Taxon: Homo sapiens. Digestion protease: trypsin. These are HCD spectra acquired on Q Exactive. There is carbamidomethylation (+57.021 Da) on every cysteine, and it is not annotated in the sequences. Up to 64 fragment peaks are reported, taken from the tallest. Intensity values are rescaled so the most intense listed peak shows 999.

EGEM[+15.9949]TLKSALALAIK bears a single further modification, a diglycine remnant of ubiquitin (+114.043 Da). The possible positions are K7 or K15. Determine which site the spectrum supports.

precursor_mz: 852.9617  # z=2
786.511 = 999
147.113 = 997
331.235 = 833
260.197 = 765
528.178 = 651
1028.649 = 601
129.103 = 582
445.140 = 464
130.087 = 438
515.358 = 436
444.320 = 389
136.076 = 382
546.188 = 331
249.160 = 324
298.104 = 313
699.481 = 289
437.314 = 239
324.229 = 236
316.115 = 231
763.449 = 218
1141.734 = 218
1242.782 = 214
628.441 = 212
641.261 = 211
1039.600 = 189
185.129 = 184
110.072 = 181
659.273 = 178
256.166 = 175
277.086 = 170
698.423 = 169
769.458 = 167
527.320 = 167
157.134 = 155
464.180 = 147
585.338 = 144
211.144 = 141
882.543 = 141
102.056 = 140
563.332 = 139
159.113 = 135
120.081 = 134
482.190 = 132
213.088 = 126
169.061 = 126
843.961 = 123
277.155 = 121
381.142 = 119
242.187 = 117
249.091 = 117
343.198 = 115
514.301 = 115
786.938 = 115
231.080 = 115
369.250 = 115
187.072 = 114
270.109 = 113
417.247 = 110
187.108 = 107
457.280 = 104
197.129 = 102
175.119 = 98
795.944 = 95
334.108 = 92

Checked against y1+ at 147.113, y3+ at 331.235 and y8+ at 786.511: K7 fits, no fit for K15. The site turns out to be K7: EGEM[+15.9949]TLK[+114.0429]SALALAIK.

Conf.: confident, 99%
Peak labels: 102.056 = a1+, 129.103 = y1-H2O+, 130.087 = y1-NH3+, 147.113 = y1+, 157.134 = internal AL-CO, 169.061 = b2-H2O+, 185.129 = internal AL, 187.072 = b2+, 231.080 = internal M[+15.9949]T-H2O, 242.187 = y2-H2O+, 249.091 = internal M[+15.9949]T, 256.166 = internal ALA, 260.197 = y2+, 277.086 = internal EM[+15.9949], 298.104 = b3-H2O+, 316.115 = b3+, 331.235 = y3+, 334.108 = internal GEM[+15.9949], 343.198 = internal SALA, 369.250 = internal ALAL, 444.320 = y4+, 445.140 = b4-H2O+, 457.280 = internal TLK[+114.0429], 514.301 = internal LK[+114.0429]SA, 515.358 = y5+, 546.188 = b5-H2O+, 628.441 = y6+, 659.273 = b6-H2O+, 699.481 = y7+, 786.511 = y8+, 843.961 = p-H2O++, 1028.649 = y9+, 1141.734 = y10+, 1242.782 = y11+